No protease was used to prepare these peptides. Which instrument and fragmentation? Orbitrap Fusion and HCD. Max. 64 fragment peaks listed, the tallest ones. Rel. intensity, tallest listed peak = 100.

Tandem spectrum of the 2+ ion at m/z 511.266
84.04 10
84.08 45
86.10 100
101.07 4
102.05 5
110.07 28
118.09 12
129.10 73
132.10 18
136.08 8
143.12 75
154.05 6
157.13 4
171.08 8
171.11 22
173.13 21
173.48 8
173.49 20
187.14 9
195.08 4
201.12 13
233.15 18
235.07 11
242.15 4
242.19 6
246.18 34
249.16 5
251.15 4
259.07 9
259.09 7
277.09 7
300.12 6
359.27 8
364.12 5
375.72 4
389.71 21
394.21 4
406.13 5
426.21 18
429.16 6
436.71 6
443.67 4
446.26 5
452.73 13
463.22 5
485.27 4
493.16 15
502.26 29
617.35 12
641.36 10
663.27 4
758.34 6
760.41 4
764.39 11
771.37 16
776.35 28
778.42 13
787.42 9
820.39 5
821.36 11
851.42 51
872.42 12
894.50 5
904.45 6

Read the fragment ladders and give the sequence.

Neutral precursor mass: 1020.517 Da, from m/z 511.266 at charge 2+.

Series: y; read from: C-terminus; start: water plus a proton (19.018):
y1 118.09: +99.07 = V
y2 246.18: +128.09 = K
y3 359.27: +113.09 = L/I
y5 617.35: +258.08 = tentatively E + E
y6 764.39: +147.04 = M(+15.99)
y7 851.42: +87.03 = S
MH+ minus the last y ion: 170.10 = tentatively A + V, or G + L/I, order unknown

Reading the b ions from the N-terminus, with a proton (1.007) as the start:
b2 171.11: +170.10 = tentatively A + V, or G + L/I, order unknown
b? 663.27: +492.16 = unidentified residues
b? 776.35: +113.08 = L/I
b? 904.45: +128.10 = K
Difference between MH+ less water and the last b ion: 99.06 = V

Combined: (170.10 Da)SM[Oxidation](258.08 Da)LKV. These steps give only the mass of each gap. L stands for leucine or isoleucine, which have the same mass.

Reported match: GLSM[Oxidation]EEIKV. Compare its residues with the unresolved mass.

The gap of 170.10 is GL, calculated 170.106.
The gap of 258.08 is EE, calculated 258.085.
Its calculated mass is 1020.516 Da, and the precursor gives 1020.517.

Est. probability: 0.99
Fragment annotation: 84.04 [imm E-H2O]; 84.08 [imm K-NH3]; 86.10 [imm L/I]; 102.05 [imm E]; 118.09 [y1]; 143.12 [a2]; 171.11 [b2]; 173.13 [int. LS-CO]; 201.12 [int. LS]; 235.07 [int. SM[Oxidation]]; 242.19 [int. IK]; 246.18 [y2]; 259.07 [int. M[Oxidation]E-H2O]; 259.09 [int. EE]; 277.09 [int. M[Oxidation]E]; 359.27 [y3]; 364.12 [int. SM[Oxidation]E]; 394.21 [y7-CH4SO^2+]; 406.13 [int. M[Oxidation]EE]; 426.21 [y7^2+]; 452.73 [b8^2+]; 493.16 [int. SM[Oxidation]EE]; 502.26 [parent-H2O^2+]; 617.35 [y5]; 663.27 [b6]; 758.34 [b7-H2O]; 764.39 [y6]; 776.35 [b7]; 787.42 [y7-CH4SO]; 851.42 [y7]; 904.45 [b8]